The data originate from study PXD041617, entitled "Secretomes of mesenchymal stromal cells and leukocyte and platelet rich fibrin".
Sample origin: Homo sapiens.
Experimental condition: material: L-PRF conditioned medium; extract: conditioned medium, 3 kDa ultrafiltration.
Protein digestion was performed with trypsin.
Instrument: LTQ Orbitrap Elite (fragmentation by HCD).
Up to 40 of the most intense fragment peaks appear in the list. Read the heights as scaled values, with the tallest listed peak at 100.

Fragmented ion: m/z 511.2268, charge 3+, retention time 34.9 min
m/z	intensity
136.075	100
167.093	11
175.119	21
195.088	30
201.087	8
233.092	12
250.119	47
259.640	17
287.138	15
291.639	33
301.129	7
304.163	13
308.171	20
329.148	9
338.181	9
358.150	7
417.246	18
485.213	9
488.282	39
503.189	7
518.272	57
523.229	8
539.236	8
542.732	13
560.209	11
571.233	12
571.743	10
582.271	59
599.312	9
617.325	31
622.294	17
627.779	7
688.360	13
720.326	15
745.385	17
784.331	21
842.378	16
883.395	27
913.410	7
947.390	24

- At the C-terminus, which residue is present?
  Arginine, i.e. R.

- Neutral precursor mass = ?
  Neutral mass = 3 × (m/z − 1.00728) = 1530.659 Da.

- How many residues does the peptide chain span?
  The peptide has 12 residues.

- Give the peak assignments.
  y1 +R	175.119
y2 +Y	338.181
y3 +M[+15.9949]	485.213
y4 +P	582.271
y4(2+)	291.639
y6 +SD	784.331
y7 +Y	947.390
y8(2+) +H	542.732
y9(2+) +G	571.233
y10(2+) +L	627.779
y4-CH4SO	518.272
y4-CH4SO(2+)	259.640
y6-CH4SO	720.326
y7-CH4SO	883.395
y9-CH4SO(2+)	539.236
a2	250.119
internal GH-CO	167.093
internal GH	195.088
internal HY	301.129
internal LGH	308.171
internal GHY	358.150
internal HYSD	503.189
Y immonium	136.075

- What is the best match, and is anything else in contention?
  NYLGHYSDPM[+15.9949]YR
Confidence: 98%

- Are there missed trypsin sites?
  Count: 0.

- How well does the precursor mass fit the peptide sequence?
  Theoretical m/z = 511.2260, thus error = +1.6 ppm.

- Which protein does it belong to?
  Thrombospondin-1 (THBS1, P07996), residues 664 to 675.